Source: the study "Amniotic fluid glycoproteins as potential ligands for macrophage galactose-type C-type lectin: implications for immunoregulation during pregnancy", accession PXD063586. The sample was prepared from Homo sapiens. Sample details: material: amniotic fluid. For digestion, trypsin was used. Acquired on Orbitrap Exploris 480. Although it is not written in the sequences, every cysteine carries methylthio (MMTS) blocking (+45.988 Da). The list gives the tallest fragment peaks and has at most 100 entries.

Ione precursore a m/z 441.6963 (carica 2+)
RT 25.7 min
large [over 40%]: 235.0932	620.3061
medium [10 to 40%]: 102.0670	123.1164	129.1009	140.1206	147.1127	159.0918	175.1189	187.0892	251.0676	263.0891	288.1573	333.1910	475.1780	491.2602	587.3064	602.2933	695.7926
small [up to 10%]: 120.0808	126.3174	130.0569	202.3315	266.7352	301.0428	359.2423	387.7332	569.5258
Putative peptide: CLESAWK (95%)
Molecular formula: C38H59N9O11S2
Error: +0.6 ppm
Intensity explained: 54%
Protein: Alpha-2-macroglobulin (A2M, P01023)
Residues: 1127-1133
Measured neutral mass: 881.378 Da
Peptide ends: one end was not made by the enzyme
Order taken from the database: C1-L2, S4-A5
Annotated peaks:
- 129.1009: y1-H2O
- 147.1127: y1
- 159.0918: imm. W
- 235.0932: a2
- 263.0891: b2
- 333.1910: y2
- 491.2602: y4
- 602.2933: y5-H2O
- 620.3061: y5